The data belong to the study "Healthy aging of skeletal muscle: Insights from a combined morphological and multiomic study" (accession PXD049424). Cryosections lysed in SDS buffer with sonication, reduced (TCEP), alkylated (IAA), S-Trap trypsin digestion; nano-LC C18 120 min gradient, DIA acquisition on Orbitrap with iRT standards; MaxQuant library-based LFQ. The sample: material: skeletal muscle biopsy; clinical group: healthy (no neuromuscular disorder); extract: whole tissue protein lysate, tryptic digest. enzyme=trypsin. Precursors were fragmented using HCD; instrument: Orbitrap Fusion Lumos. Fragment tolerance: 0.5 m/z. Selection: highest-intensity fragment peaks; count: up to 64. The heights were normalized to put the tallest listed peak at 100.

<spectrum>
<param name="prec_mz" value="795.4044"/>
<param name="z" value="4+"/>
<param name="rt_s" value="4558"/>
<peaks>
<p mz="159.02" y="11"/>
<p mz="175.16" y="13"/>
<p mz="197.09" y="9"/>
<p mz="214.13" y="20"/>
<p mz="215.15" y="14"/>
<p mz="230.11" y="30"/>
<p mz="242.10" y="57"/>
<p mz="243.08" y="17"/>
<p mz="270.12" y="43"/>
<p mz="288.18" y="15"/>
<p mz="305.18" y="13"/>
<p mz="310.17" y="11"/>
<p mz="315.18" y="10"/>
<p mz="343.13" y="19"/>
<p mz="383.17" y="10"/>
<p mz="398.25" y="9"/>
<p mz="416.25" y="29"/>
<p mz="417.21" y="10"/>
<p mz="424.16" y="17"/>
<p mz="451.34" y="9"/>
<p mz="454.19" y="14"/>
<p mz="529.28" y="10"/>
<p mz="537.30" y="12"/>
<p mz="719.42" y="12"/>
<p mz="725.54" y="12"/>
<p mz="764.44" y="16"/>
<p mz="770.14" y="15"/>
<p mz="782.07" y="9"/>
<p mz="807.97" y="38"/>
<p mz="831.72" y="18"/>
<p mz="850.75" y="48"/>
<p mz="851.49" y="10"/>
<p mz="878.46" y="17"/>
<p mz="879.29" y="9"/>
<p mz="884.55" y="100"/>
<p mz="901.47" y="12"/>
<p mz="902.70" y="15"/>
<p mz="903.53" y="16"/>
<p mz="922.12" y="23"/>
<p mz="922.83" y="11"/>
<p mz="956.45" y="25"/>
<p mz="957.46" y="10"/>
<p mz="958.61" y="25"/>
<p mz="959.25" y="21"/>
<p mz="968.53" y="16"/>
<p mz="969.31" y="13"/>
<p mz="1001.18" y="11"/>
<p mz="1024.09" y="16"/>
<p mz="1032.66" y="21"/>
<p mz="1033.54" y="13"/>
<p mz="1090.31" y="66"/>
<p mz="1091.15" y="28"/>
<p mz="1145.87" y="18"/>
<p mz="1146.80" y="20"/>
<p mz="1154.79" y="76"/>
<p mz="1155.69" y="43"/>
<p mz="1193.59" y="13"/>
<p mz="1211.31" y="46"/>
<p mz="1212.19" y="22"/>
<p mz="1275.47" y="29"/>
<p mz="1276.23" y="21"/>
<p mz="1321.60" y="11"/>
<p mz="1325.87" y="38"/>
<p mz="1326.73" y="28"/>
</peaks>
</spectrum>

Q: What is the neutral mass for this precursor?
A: 3177.588 Da [(m/z − 1.00728) × 4].

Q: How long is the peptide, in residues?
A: It contains 27 residues.

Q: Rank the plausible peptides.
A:
- SSIQITGALEDQMNQLKQYEHNIINYK [high, 99%]

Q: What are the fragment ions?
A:
- 175.16: b2
- 270.12: b3-H2O
- 288.18: b3
- 310.17: y2
- 398.25: b4-H2O
- 416.25: b4
- 417.21: b4 isotope
- 424.16: y3
- 451.34: y7 2+
- 529.28: b5
- 537.30: y4
- 725.54: y11 2+
- 764.44: y6
- 770.14: y18 3+
- 782.07: y12 2+
- 807.97: y19 3+
- 831.72: y20 3+
- 850.75: y21 3+
- 884.55: y22 3+ or y7-NH3
- 901.47: y7
- 922.12: y23 3+
- 968.53: y15 2+
- 1032.66: y16 2+
- 1090.31: y17 2+
- 1154.79: y18 2+
- 1193.59: y9
- 1211.31: y19 2+
- 1275.47: y21 2+
- 1321.60: y10
- 1325.87: y22 2+

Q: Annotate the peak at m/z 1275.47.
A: Assignment for m/z 1275.47: y21 2+, i.e. the last 21 residues (GALEDQMNQLKQYEHNIINYK), charge 2+.

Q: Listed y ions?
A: y2, y3, y4, y6, y7, y9, y10, y11, y12, y15, y16, y17, y18, y19, y20, y21, y22 and y23.